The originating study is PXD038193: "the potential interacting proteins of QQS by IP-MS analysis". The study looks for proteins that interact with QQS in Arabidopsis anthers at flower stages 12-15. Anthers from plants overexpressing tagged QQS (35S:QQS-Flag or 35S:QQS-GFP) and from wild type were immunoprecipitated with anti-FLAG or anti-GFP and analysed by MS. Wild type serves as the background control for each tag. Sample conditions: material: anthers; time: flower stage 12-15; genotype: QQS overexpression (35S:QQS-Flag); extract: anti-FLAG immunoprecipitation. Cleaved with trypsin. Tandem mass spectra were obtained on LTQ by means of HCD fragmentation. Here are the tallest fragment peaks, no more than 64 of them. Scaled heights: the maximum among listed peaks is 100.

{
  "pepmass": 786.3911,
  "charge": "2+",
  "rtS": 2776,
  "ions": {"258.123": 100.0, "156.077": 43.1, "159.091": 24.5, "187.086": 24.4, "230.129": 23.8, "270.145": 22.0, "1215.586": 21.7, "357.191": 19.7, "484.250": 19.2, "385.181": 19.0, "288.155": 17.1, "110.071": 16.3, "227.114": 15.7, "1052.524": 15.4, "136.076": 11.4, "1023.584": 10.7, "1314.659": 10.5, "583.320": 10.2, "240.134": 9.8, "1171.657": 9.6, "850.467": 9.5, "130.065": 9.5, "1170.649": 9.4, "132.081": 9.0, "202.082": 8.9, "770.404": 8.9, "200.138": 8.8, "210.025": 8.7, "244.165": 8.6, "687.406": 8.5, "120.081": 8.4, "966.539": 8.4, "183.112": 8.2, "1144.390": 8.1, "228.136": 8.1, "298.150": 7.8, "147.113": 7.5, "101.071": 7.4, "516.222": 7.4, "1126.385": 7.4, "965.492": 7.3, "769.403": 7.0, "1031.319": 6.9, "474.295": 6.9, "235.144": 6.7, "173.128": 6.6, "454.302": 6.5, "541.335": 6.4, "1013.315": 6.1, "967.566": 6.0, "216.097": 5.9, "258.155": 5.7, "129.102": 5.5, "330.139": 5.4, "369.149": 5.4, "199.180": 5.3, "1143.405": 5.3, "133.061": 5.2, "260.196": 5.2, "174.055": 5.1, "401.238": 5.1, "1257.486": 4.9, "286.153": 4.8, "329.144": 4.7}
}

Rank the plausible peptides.
AWVYSDYGGVDVLK
Match probability: 99%

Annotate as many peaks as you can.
{"129.102": "y1-H2O", "136.076": "imm Y", "147.113": "y1", "159.091": "imm W", "230.129": "a2", "258.123": "b2", "260.196": "y2", "329.144": "internal GGVD", "357.191": "b3", "474.295": "y4", "687.406": "y7", "850.467": "y8", "965.492": "y9", "1052.524": "y10", "1215.586": "y11", "1314.659": "y12"}

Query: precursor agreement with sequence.
The computed m/z is 786.3907; the error is therefore +0.6 ppm.